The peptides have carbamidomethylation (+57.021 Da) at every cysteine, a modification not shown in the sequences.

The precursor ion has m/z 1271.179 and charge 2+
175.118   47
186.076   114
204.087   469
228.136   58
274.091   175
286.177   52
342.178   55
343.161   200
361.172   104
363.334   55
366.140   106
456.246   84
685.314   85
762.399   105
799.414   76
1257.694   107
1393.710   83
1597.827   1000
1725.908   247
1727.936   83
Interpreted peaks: y1 at 175.118 | b15^2 at 799.414 | b13-H2O at 1393.710 | b15 at 1597.827
Putative IDs:
1. AQM[+15.9949]QIDKILDPAASVPSVFIEPR - low
2. STATINNIKPGADYTITLYAVTGR at M+1 - very low
The fragments do not clearly separate these candidates.

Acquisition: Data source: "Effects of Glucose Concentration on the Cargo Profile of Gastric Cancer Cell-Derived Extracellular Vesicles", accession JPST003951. Source species: Mus musculus. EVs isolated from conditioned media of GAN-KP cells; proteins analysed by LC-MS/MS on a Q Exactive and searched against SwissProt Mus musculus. Conditions of this sample: strain: GAN-KP gastric cancer cells; material: extracellular vesicles from conditioned medium. Digestion was done with trypsin. Measurements were performed with Q Exactive as the instrument.